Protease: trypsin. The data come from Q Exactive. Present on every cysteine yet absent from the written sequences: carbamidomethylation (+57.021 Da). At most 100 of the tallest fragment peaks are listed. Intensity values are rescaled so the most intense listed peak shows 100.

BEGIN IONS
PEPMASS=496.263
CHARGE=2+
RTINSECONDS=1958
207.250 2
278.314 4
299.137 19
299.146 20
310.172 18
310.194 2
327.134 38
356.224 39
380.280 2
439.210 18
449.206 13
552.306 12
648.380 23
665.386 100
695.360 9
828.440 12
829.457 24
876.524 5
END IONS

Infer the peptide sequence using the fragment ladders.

The uncharged mass of the precursor at m/z 496.263 (2+) is 990.511 Da.

The y-ion series, read from the C-terminus, with a start of 19.018 (water plus a proton):
y2 310.172: +291.154 = a mass that would fit K + Y
y3 439.210: +129.038 = E
y4 552.306: +113.096 = L/I
y5 665.386: +113.080 = L/I
y6 828.440: +163.054 = Y
The whole peptide (MH+) lies 163.08 above the last y ion, matching Y

Partial sequence: YYLLE<291.154>. Each L may be isoleucine.

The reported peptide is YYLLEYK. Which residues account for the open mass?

YK weighs 291.158, for the gap of 291.154.
Its calculated mass is 990.506 Da, and the precursor gives 990.511.

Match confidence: 99%
Explained peaks: 665.386 (y(5)+) | 327.134 (b(2)+) | 299.137 (a(2)+) | 439.210 (y(3)+) | 310.172 (y(2)+) | 552.306 (y(4)+) | 828.440 (y(6)+)